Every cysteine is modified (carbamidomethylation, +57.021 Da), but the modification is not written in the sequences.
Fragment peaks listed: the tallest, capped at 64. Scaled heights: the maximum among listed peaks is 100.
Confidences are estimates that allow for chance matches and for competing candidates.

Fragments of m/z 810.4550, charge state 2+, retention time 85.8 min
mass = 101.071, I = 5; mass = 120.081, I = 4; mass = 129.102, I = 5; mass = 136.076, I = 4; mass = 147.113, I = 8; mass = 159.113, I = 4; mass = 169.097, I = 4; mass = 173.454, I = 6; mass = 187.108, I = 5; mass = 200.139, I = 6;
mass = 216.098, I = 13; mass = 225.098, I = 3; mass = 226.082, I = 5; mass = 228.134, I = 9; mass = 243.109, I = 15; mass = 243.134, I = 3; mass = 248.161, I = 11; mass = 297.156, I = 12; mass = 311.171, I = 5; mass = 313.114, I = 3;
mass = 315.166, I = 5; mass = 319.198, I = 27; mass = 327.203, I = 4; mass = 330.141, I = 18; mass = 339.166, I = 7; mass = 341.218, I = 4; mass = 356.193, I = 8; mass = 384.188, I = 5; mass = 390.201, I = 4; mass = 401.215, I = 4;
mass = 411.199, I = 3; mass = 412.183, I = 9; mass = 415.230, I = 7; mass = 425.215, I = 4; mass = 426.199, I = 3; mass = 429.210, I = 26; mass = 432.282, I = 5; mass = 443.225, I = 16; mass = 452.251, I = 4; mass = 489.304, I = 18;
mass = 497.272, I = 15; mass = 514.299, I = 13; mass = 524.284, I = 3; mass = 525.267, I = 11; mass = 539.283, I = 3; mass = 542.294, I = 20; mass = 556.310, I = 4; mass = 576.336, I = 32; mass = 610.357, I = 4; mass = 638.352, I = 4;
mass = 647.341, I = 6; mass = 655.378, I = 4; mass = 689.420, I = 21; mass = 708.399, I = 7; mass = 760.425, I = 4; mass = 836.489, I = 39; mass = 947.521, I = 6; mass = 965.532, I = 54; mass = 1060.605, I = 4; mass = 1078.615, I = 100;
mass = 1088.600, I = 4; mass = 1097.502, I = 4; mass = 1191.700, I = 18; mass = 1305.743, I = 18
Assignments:
147.113  y1
248.161  y2
319.198  y3
432.282  y4
489.304  y5
576.336  y6
689.420  y7
836.489  y8
965.532  y9
1078.615  y10
1191.700  y11
1305.743  y12
187.108  b2
315.166  b3
429.210  b4
542.294  b5
655.378  b6
129.102  y1-H2O
947.521  y9-H2O
1060.605  y10-H2O
708.399  y13-H2O 2+
169.097  b2-H2O
297.156  b3-H2O
411.199  b4-H2O
412.183  b4-NH3
524.284  b5-H2O
525.267  b5-NH3
638.352  b6-NH3
159.113  a2
401.215  a4
514.299  a5
200.139  NI-CO internal
216.098  SQ internal
228.134  NI internal
243.109  QN internal
243.134  LE internal
330.141  SQN internal
341.218  NIL internal
356.193  QNI internal
390.201  LEF internal
443.225  SQNI internal
101.071  immonium Q
120.081  immonium F
Call: VSQNILEFLSGIATK (0.99)
Mods: none
Molecular formula: C73H122N18O23
Mass error: +1.5 ppm
Share of listed intensity explained: 85%
Cleavages seen: 13 of 14
From protein: Putative pyrophosphorylase ModD (SMUL_2410, A0AA86AMV5)
Neutral mass: 1618.895 Da
Order not shown by the fragments: V1-S2

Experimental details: The study covers Sulfurospirillum multivorans and Sulfurospirillum cavolei NBRC 109482. Cells lysed by bead mill; crude extract run briefly into SDS gel, band excised, reduced, alkylated, trypsin digested, ZipTip desalted; nano-LC C18 90 min gradient, Orbitrap Fusion DDA with HCD. Sample conditions: material: cells; extract: crude extract, short SDS gel cleanup. Digestion was done with trypsin. For these measurements the instrument was Orbitrap Fusion and fragmentation was done by HCD.